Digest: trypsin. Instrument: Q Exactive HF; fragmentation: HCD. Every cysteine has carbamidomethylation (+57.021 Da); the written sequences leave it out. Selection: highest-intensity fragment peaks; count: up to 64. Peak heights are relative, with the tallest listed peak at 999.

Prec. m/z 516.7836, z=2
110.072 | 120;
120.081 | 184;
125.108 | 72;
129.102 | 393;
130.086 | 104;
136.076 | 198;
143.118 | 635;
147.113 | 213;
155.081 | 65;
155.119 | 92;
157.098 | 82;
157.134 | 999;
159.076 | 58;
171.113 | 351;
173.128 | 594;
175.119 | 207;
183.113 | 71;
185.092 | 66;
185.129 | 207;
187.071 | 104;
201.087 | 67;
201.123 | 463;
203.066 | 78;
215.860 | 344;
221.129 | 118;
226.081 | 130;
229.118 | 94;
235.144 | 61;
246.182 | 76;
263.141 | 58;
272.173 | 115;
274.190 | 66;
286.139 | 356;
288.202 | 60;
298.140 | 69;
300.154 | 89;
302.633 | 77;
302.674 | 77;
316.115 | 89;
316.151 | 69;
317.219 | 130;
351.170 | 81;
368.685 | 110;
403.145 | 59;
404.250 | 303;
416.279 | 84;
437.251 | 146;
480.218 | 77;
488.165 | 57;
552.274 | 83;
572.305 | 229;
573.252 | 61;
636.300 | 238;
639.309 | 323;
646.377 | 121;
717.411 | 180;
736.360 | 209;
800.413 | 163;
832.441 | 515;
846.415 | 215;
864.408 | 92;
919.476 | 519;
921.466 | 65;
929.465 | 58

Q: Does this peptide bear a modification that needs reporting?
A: Modifications to report: none.

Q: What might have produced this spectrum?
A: LSDAEISGLK
Match confidence: 0.99

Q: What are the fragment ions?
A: a2 (173.128) | y9 (919.476) | y8 (832.441) | b2 (201.123) | y1-H2O (129.102) | y4 (404.250) | y1 (147.113) | y7 (717.411) | y3 (317.219) | y6 (646.377) | y1-NH3 (130.086) | internal DAE (316.115) | b2-H2O (183.113) | b3-H2O (298.140) | b3 (316.151) | internal SDAE (403.145)

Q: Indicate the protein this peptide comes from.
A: Histidinol dehydrogenase, chloroplastic (LOC100824469, I1GR09), residues 65 to 74.

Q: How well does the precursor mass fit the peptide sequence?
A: Calculation gives m/z 516.7822, hence an error of +2.7 ppm.

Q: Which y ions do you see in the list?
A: y1, y3, y4, y6, y7, y8 and y9.